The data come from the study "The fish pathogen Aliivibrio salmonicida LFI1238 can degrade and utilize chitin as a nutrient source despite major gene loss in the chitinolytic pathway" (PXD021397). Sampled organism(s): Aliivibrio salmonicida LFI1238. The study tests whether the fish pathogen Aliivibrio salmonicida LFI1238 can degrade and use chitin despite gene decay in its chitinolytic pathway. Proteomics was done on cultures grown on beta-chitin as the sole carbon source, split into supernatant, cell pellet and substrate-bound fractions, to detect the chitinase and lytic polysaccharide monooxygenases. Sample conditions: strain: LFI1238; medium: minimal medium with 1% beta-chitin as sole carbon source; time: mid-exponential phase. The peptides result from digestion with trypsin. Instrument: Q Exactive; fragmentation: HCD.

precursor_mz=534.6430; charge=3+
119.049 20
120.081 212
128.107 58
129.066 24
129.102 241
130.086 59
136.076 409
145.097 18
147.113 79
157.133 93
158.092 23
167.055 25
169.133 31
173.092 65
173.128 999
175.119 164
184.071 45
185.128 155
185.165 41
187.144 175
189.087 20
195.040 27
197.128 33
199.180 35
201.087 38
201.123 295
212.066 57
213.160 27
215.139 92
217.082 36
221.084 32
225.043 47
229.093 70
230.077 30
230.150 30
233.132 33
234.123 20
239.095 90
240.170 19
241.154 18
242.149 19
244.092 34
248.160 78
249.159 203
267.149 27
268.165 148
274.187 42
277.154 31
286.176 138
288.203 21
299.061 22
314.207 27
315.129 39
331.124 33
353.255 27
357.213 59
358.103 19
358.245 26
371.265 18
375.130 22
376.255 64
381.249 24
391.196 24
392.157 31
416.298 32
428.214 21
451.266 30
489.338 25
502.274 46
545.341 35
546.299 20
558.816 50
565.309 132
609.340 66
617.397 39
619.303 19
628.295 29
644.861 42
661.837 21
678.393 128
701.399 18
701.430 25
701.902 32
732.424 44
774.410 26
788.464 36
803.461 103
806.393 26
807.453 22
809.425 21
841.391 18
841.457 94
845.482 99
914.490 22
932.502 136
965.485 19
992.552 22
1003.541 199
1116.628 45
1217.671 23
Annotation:
y1: 147.113
y2: 248.160
y3: 376.255
y4: 489.338
y5: 617.397
y6: 732.424
y7: 803.461
y8: 932.502
y9: 1003.541
y9^2: 502.274
y10: 1116.628
y10^2: 558.816
y11: 1217.671
y11^2: 609.340
y12^2: 644.861
y13^2: 701.399
b2: 201.123
b3: 314.207
y1-18: 129.102
y1-17: 130.086
y2-18: 230.150
y3-18: 358.245
y8-18: 914.490
a2: 173.128
internal IAT-18: 268.165
internal IAT: 286.176
internal ADQ: 315.129
internal ATLA: 357.213
internal ADQI: 428.214
Candidate: TVIATLAEADQIKTK, firm, 99%
PTMs: none | Formula: C70H124N18O24 | Theoretical neutral mass: 1600.9036 Da | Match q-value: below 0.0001 | Source protein: peptidase Do (VSAL_I2667, B6ELY8) | Position in protein: 353-367 | Organism: Aliivibrio salmonicida
Further peaks fit a co-eluting peptide: YLTDNFGSGVELKR (3+, m/z 533.61): y1 175.119, b2 277.154, y3 416.298, y4 545.341, y6 701.430, y7 788.464, y8 845.482, y9 992.552